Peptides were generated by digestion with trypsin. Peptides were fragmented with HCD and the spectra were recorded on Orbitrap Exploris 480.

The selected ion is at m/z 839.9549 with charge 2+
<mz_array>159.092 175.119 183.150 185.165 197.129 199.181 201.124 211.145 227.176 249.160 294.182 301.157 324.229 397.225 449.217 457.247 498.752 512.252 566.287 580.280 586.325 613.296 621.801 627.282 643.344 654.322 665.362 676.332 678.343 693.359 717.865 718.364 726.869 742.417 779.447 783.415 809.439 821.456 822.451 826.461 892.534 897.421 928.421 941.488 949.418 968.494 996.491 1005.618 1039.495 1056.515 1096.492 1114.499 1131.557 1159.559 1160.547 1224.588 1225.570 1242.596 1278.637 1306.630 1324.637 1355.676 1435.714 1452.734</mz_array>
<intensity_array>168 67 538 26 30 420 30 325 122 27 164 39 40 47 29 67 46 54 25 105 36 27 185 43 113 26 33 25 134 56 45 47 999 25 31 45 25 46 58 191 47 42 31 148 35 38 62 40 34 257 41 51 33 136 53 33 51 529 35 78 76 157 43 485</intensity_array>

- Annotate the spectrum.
  Imm-W	159.09
int. IP-CO	183.15
a2	199.18
int. IP	211.15
b2	227.18
y2	294.18
b3	324.23
int. PLW	397.23
y3	457.25
int. PLWD	512.25
y9++	621.80
int. PLWDD	627.28
y10++	678.34
y11-H2O++	717.87
y11-NH3++	718.36
y11++	726.87
y12++	783.42
y6-NH3	809.44
y6	826.46
y7	941.49
y8-NH3	1039.50
y8	1056.52
y9-H2O	1224.59
y9-NH3	1225.57
y9	1242.60
y10	1355.68
y11-NH3	1435.71
y11	1452.73

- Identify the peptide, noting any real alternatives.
  LIPLWDDNRVYFK
Reliability: 99%

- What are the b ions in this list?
  b2 and b3.

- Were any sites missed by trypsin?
  Uncut after R9; total 1.

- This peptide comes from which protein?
  BmLSP-T (BmLSP-T, Q75RW3), residues 157 to 169 (not unique: other genes encoding it, 1).